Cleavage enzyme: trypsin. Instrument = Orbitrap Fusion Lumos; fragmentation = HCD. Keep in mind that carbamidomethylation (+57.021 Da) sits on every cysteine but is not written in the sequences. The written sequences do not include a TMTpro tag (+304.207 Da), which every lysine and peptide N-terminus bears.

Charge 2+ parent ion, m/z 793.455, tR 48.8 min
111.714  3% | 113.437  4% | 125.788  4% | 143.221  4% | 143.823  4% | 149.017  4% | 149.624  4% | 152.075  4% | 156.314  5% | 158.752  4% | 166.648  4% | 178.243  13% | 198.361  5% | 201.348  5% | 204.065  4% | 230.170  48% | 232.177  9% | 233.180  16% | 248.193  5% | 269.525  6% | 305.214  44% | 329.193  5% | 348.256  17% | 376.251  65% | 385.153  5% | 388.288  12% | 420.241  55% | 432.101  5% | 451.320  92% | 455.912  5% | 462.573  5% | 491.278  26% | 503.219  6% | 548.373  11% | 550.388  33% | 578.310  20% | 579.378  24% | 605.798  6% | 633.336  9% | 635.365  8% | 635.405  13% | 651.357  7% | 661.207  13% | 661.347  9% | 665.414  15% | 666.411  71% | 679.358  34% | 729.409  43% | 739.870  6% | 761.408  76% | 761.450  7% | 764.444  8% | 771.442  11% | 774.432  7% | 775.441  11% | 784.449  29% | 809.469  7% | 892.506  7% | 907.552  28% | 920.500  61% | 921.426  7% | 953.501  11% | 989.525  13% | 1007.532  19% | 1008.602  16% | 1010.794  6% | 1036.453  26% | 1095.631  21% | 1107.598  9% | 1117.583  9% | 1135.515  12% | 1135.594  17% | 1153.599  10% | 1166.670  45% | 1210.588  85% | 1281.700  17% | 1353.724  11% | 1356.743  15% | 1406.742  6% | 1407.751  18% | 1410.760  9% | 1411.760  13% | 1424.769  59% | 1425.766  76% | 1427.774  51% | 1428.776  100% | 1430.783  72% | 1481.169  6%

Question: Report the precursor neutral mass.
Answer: The neutral mass is 1584.895 Da, from (m/z − 1.00728) × 2.

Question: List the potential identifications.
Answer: {"DASTLQSQK": "high"}

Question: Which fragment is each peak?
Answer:
* 305.214 = intact tag
* 420.241 = b1
* 451.320 = y1
* 491.278 = b2
* 578.310 = b3
* 579.378 = y2
* 661.347 = b4-H2O
* 666.411 = y3
* 679.358 = b4
* 774.432 = b5-H2O
* 784.449 = p-H2O^2
* 892.506 = a6
* 907.552 = y5
* 920.500 = b6
* 989.525 = b7-H2O
* 1007.532 = b7
* 1008.602 = y6
* 1095.631 = y7
* 1107.598 = a8
* 1117.583 = b8-H2O
* 1135.594 = b8
* 1166.670 = y8